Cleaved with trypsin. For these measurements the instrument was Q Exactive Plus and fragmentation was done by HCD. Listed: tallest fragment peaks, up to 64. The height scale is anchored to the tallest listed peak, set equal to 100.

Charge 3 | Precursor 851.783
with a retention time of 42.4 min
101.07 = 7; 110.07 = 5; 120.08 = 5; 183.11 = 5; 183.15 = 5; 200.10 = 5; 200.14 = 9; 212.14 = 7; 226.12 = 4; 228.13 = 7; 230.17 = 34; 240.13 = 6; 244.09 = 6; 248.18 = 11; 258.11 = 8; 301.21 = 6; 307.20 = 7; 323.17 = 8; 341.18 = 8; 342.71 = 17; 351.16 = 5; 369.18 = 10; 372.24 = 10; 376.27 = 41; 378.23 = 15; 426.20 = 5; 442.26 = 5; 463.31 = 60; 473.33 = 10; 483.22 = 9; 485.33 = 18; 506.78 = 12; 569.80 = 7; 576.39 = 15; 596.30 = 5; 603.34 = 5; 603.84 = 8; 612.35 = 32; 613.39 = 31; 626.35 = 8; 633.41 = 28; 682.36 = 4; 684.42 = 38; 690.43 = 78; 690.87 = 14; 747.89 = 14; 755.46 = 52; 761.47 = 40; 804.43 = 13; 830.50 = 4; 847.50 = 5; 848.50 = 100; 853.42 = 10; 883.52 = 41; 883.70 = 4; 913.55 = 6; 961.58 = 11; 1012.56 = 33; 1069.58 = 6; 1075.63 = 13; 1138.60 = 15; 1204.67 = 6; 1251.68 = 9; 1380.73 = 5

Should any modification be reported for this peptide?
Yes, this peptide carries a TMT 6/10/11-plex tag on the N-terminus, phosphorylation on S10 and a TMT 6/10/11-plex tag on K21.

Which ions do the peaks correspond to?
y1: 376.27
y2: 463.31
y3: 576.39
y4: 633.41
y5: 690.43
y6: 761.47
y7: 848.50
y8: 961.58
y9: 1075.63
y10: 1204.67
b1: 301.21
b2: 372.24
b3: 485.33
b4: 613.39
b5: 684.42
b6: 755.46
b7: 883.52
b8: 1012.56
b9: 1069.58
y7-H2O: 830.50
b10-H3PO4: 1138.60
b11-H3PO4: 1251.68
b12-H3PO4: 1380.73
internal QA: 200.10
internal NI-CO: 200.14
internal NI: 228.13
internal EN: 244.09
internal QE: 258.11
imm(Q): 101.07
whole tag: 230.17

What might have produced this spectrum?
[TMT6plex]-AALQAAQEGS[Phospho]LENISAGGLSK[TMT6plex]
Certainty: 0.99
Runners-up: none found